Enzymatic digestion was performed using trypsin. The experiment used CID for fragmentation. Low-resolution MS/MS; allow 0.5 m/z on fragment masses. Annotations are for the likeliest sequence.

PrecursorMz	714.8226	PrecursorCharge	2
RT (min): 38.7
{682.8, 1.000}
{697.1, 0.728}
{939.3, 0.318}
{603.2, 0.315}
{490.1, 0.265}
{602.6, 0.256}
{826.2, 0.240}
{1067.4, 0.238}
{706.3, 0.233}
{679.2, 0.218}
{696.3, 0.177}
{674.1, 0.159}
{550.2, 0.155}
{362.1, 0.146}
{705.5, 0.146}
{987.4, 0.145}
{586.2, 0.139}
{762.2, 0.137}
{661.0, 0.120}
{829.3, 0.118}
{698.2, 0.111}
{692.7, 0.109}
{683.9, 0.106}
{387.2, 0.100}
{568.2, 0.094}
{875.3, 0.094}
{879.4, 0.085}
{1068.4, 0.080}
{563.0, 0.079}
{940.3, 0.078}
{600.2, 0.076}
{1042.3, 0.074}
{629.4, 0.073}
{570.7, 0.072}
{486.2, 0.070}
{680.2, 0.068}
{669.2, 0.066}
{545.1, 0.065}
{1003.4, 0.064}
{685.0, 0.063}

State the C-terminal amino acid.
Arginine, R.

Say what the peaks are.
ion	m/z
y_4+	550.2
y_5+ +E	679.2
y_6+ +M(+15.99)	826.2
y_7+ +L	939.3
y_8+ +Q	1067.4
y_9++ +H	602.6
b_3+ +(-17.03)-QIH	362.1
b_4+ +Q	490.1
b_5+ +L	603.2
b_7+ +M(+15.99)E	879.4
b_5-NH3+	586.2
p-H2O++	705.5
y_5+ 13C	680.2
y_7+ 13C	940.3
y_8+ 13C	1068.4

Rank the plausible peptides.
(-17.03)-QIHQLM(+15.99)ENC(+57.02)TR (confidence 0.99)

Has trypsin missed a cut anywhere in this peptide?
None were missed.

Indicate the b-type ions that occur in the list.
b3, b4, b5 and b7.